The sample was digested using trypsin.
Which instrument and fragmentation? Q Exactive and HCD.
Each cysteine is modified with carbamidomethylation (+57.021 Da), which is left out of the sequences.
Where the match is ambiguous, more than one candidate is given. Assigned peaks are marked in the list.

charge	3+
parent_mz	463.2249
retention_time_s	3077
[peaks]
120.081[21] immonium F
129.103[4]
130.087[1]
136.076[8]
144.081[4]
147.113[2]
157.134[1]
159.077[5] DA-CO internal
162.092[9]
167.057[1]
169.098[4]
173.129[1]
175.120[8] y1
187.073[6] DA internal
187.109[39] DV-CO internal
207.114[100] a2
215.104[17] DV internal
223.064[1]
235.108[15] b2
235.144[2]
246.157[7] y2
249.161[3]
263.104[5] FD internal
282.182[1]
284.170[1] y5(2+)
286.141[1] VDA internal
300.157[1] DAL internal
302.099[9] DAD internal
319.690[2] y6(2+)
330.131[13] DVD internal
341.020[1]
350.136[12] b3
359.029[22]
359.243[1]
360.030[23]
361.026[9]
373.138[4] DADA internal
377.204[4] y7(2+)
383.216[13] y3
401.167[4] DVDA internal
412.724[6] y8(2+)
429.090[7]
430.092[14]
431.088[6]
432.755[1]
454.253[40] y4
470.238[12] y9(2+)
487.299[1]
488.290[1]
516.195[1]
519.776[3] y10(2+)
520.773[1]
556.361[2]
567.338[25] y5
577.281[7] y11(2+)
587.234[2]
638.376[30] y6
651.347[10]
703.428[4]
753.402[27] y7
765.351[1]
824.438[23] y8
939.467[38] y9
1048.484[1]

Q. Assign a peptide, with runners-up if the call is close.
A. SFDVDADALAHAR
Certainty: 0.99
Other possibilities: none

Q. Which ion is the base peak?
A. That peak, m/z 207.114, is a2: the first 2 residues (SF), charge 1+, minus CO.